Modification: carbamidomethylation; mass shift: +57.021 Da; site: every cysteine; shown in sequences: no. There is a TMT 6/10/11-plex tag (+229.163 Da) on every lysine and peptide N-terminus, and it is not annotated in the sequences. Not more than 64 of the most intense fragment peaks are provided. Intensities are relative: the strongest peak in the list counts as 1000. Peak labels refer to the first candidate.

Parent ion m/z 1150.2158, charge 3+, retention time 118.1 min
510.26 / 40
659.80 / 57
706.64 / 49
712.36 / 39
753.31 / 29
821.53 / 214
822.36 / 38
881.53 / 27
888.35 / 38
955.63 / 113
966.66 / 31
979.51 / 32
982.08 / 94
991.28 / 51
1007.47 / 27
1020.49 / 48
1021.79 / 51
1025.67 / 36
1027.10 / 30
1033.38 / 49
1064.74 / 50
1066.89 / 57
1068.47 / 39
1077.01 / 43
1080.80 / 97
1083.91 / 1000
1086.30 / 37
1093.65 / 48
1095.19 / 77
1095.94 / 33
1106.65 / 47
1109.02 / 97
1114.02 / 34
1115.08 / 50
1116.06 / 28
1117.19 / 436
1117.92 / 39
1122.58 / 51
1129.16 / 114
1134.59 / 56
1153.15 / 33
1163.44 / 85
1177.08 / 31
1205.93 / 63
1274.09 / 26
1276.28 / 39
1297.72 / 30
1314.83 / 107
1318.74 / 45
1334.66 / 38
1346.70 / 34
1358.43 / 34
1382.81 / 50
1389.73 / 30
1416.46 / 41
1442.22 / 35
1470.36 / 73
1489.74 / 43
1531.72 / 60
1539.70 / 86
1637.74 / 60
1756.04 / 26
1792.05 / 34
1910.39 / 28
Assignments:
m/z 510.26: y4
m/z 659.80: y12++
m/z 821.53: b5
m/z 822.36: b5 M+1
m/z 955.63: y19++
m/z 982.08: y28+++
m/z 1033.38: b7
m/z 1068.47: y10
m/z 1134.59: b19++
m/z 1163.44: y11-H2O
m/z 1314.83: y25++
m/z 1318.74: y12
m/z 1470.36: b26++
m/z 1539.70: b11
m/z 1637.74: b29++
m/z 1756.04: y17
Plausible peptides:
#1 IYAEDPDNNFMPGAGPLVHLSTPSADM(ox)STR (confidence 90%)
Mods: oxidation on M27 | Elemental formula: C146[13C]4H231N38[15N]O50S2 | Mass error: -0.6 ppm | Matched intensity: 25% | Cleavages seen: 10 of 29 | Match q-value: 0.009 | Source protein: Methylcrotonoyl-CoA carboxylase subunit alpha, mitochondrial (Mccc1, Q99MR8) | Residues: 382-411 | Measured neutral mass: 3447.626 Da

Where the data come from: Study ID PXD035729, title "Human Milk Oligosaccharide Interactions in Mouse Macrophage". This one is from Mus musculus. Sample details: strain: RAW 264.7; material: macrophage cells; extract: streptavidin enrichment of probe-crosslinked proteins. The proteins were cleaved with trypsin. Fragmentation technique: CID. Fragment masses are of low resolution, good to about 0.5 m/z.